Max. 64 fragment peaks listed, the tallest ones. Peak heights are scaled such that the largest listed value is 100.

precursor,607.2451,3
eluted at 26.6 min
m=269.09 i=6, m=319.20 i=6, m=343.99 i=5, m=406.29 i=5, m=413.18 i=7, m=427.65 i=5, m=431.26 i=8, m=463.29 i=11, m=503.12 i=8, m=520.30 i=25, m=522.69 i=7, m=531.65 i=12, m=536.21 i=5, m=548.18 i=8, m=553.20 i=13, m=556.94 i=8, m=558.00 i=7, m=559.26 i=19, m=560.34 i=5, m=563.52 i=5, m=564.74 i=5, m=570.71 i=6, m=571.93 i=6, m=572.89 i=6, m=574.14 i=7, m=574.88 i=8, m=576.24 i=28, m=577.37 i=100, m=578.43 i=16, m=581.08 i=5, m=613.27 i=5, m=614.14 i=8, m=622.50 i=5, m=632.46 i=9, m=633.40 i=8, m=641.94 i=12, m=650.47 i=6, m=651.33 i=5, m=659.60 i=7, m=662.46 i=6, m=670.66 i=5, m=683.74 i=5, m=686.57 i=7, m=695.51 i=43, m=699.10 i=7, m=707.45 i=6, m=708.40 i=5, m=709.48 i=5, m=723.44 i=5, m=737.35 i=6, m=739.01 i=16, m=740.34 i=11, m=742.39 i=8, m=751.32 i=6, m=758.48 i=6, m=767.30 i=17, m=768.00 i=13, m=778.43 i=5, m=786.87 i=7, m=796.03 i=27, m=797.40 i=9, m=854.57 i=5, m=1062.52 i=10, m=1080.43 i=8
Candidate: GGS(+27.99)GGSYGGGGSGGGYGGGSGSR (50%); (+27.99)-GGSGGSYGGGGSGGGYGGGSGSR (30%)
Source protein: Keratin, type I cytoskeletal 9 (KRT9, P35527) | Protein positions: 491-513 | Organism: Homo sapiens | Neutral mass: 1818.713 Da
Annotation for the first candidate: {"y3": 319.20, "y4": 406.29, "b6-H2O": 413.18, "b6": 431.26, "y5": 463.29, "y6": 520.30, "b15-H2O^2+": 531.65, "y14^2+": 556.94, "y7-H2O": 559.26, "b7-H2O": 576.24, "y7": 577.37, "y7 isotope": 578.43, "b17-H2O^2+": 641.94, "y17^2+": 695.51, "y18^2+": 739.01, "y8": 740.34, "b20^2+": 751.32, "y19^2+": 767.30, "y20^2+": 796.03, "y9": 797.40, "b15-H2O": 1062.52, "b15": 1080.43}

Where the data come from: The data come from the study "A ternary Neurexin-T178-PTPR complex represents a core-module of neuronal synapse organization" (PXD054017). Species in the dataset: Mus musculus and Rattus norvegicus. Recorded for this sample: material: brain membrane fraction; treatment: affinity purification with anti-XKR6; method: Orbitrap Elite, CID top10. Proteolysis: trypsin. Fragment tolerance: 0.5 m/z.